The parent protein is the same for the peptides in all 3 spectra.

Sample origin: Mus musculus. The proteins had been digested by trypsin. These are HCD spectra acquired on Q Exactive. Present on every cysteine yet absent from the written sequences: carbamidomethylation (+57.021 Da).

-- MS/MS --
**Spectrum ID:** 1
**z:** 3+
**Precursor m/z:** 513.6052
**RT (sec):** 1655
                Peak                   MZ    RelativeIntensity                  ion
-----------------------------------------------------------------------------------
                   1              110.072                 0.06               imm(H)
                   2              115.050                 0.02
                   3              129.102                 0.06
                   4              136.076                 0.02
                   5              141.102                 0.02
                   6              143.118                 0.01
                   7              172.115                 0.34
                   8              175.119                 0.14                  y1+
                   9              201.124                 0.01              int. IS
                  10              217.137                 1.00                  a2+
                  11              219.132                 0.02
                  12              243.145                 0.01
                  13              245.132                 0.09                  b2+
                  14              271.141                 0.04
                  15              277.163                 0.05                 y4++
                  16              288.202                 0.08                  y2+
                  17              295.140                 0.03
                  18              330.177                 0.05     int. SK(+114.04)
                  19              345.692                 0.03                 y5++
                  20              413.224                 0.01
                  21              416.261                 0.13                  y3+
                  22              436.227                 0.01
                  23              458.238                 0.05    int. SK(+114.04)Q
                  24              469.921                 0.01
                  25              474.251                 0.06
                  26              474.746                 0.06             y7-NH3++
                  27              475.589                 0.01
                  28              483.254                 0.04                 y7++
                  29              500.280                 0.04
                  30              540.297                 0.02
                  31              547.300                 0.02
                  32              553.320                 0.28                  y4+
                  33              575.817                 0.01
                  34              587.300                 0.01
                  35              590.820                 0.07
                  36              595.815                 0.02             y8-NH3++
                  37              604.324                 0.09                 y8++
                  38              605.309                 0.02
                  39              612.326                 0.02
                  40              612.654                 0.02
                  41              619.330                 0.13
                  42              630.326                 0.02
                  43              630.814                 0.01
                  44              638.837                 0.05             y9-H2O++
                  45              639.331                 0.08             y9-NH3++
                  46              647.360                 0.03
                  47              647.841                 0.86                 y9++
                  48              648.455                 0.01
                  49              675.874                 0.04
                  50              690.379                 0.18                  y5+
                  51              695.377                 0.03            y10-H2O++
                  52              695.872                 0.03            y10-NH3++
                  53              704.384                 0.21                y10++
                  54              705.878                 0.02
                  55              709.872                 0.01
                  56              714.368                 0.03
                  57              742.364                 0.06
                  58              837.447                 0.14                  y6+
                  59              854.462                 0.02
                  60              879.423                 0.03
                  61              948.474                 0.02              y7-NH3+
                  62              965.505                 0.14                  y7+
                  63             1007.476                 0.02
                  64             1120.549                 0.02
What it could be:
* MISK(+114.04)QFHHQLR 99%

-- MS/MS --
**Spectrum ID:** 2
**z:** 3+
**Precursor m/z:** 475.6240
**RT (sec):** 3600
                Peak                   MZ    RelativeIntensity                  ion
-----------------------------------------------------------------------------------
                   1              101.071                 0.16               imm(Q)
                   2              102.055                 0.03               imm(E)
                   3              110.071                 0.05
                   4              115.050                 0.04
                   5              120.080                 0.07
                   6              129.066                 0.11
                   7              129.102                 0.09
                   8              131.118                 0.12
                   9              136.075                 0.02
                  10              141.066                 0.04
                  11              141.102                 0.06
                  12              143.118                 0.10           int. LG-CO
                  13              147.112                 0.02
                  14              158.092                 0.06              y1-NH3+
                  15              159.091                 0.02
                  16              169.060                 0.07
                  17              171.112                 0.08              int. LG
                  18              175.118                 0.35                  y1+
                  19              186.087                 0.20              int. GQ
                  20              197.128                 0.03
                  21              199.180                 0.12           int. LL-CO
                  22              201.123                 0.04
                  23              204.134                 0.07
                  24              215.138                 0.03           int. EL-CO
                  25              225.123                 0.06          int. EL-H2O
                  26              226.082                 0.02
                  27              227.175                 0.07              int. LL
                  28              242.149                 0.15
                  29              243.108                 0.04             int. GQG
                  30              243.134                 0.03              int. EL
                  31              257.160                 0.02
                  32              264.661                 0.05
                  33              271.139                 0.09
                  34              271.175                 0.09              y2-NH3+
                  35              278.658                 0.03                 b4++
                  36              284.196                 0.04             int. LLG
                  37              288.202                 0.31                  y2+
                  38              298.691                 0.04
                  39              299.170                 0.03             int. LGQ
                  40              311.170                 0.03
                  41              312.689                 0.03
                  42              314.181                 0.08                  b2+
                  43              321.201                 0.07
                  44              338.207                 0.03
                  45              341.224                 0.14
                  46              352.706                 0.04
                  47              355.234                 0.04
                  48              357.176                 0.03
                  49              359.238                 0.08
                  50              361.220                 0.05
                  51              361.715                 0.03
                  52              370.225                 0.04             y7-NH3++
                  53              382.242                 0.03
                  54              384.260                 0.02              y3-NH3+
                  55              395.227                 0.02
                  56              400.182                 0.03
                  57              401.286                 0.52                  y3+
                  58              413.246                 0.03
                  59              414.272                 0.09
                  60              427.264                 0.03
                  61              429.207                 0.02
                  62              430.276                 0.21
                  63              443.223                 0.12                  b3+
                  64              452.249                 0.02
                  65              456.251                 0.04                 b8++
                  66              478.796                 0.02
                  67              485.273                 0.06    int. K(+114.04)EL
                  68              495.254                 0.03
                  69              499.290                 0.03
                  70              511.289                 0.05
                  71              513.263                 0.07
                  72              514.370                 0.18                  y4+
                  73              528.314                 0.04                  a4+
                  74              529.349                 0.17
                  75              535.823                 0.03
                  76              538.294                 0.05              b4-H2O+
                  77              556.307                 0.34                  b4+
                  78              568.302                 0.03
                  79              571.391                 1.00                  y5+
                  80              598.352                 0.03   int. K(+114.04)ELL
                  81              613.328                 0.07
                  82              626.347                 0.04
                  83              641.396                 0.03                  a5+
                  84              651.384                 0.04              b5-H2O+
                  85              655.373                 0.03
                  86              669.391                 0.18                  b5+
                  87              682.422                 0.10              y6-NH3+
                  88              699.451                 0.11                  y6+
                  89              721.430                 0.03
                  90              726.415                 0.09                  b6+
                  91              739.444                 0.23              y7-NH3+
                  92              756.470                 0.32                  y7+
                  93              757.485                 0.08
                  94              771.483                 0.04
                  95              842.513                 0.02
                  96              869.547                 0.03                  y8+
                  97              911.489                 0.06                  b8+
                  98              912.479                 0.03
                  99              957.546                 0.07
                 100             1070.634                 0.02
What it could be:
* AK(+114.04)ELLGQGLLLR 99%

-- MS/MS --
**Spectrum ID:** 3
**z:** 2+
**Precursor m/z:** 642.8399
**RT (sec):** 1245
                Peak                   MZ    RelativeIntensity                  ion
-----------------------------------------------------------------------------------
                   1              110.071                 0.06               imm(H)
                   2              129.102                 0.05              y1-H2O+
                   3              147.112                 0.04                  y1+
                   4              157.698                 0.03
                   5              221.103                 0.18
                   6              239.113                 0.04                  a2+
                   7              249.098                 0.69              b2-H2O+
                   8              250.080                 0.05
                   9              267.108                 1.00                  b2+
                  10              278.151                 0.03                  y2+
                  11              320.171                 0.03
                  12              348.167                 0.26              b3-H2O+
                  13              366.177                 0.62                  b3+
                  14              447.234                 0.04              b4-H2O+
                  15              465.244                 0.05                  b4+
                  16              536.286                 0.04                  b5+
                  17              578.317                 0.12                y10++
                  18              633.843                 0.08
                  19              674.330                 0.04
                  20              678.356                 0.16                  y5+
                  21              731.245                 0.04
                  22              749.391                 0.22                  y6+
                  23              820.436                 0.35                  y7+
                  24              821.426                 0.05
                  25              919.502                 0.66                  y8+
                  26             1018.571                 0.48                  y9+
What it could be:
* EHVVAASK(+114.04)AMK 99%

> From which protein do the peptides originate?
Eukaryotic translation initiation factor 3 subunit C (Eif3c, Q8R1B4).

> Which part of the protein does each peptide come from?
AKELLGQGLLLR (640-651), MISKQFHHQLR (707-717), EHVVAASKAMK (733-743).

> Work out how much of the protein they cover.
34 of its 911 residues (4%).